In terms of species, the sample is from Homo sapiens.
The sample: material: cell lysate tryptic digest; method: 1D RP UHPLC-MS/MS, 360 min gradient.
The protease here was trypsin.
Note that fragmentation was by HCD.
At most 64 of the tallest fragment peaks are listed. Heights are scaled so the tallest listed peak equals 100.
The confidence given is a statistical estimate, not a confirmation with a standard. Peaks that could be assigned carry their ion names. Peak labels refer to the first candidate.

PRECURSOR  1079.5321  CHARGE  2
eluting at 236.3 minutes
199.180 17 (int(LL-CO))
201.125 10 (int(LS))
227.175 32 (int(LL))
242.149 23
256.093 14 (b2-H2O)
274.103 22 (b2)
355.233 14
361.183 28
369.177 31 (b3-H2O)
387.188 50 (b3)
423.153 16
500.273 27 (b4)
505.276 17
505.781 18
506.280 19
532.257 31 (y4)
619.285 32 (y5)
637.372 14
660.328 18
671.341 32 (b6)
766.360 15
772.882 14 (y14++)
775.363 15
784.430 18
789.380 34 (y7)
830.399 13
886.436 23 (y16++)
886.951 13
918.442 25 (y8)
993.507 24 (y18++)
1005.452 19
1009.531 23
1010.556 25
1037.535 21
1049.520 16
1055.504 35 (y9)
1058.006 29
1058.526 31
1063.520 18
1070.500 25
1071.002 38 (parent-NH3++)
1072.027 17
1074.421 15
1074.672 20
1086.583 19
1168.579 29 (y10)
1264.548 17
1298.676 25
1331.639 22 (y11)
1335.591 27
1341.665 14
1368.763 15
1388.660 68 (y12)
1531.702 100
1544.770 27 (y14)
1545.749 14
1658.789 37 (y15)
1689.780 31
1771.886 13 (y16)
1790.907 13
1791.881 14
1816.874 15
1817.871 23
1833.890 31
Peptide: (carb)-ETLLNGVGYLHEGLSPMER
Confidence in the match: firm
Modified residues: carbamylation on the N-terminus | Formula: C93H148N26O31S | Monoisotopic mass: 2157.0525 Da | Cleavages seen: 14 of 18 | Species: Homo sapiens